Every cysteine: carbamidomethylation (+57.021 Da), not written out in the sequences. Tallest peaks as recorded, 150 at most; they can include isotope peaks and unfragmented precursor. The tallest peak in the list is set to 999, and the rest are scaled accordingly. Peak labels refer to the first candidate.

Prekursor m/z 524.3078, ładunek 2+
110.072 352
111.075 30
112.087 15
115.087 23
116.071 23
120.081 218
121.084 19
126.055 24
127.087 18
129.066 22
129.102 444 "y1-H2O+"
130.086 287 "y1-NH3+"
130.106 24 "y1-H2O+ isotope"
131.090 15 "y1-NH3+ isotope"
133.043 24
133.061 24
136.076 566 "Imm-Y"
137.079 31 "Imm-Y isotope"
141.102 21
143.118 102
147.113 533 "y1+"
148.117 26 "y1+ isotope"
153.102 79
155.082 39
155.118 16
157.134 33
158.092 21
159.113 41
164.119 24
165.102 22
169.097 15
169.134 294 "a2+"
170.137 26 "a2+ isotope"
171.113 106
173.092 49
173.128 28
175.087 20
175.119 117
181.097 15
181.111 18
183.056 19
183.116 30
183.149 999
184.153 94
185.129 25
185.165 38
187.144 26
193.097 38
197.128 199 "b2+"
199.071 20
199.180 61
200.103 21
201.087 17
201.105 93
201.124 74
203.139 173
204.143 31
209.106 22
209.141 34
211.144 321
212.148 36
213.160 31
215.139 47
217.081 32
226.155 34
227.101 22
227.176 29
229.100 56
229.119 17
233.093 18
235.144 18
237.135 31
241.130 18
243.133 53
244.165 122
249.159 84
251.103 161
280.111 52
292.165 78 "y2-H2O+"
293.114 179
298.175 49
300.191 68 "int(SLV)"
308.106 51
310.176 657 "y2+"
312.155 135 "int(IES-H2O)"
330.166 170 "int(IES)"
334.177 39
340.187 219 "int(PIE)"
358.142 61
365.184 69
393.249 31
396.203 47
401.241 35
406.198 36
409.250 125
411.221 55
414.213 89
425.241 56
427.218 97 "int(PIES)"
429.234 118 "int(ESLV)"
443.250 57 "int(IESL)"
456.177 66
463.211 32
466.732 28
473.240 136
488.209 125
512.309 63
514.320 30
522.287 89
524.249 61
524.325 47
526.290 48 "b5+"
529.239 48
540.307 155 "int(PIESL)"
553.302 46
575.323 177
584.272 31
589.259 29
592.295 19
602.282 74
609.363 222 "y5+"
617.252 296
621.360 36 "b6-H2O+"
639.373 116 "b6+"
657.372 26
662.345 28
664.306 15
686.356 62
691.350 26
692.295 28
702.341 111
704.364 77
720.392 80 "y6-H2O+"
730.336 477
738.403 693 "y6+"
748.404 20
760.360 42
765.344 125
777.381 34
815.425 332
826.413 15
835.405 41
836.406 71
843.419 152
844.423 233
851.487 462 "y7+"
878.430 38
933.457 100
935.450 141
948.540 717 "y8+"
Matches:
1) VPIESLVYK | very high, 99%
PTMs: none | Cleavages seen: 8 of 8 | Source protein: Uncharacterized protein LOC118279188 (LOC118279188, A0A9R0DI17) | Protein positions: 127-135 | Protein's organism: Spodoptera frugiperda | Measured neutral mass: 1046.601 Da | Order not shown by the fragments: none

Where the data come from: Species listed for the study: Spodoptera frugiperda and Trichoplusia ni. Recorded for this sample: strain: Sf21; material: cells; extract: tryptic peptides, high pH reversed-phase prefractionated; method: MaxQuant Andromeda peak list, HCD FTMS. Enzymatic digestion was performed using trypsin. The peak lists were processed by MaxQuant, which moves fragments of known charge to their 1+ m/z.